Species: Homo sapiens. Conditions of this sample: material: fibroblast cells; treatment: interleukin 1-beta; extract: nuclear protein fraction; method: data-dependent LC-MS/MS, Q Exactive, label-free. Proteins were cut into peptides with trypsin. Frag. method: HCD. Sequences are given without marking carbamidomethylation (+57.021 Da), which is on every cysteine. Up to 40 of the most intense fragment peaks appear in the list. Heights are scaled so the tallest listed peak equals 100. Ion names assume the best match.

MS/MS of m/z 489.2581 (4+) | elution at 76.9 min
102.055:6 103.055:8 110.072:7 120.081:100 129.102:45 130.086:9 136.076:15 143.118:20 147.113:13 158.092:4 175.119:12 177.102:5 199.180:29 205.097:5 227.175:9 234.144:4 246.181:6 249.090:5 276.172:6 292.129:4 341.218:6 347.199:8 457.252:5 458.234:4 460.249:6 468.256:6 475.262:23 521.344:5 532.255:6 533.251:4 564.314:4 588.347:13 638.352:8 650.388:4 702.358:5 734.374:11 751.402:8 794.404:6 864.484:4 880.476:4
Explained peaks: imm F at 120.08, y1-H2O at 129.10, y1 at 147.11, y1-NH3 at 130.09, imm E at 102.06, int. IM(+15.99)RD at 532.26, y2 at 246.18, a2 at 177.10, b2 at 205.10, y4 at 521.34, y7 at 880.48, y5 at 650.39
Likeliest peptide: FGIIM(+15.99)RDPQTEEFKVK
Conf.: probable
Competing matches: none found
Modifications: oxidation on M5
Bond coverage: 6 of 15
Taxon: Homo sapiens
Neutral mass: 1953.003 Da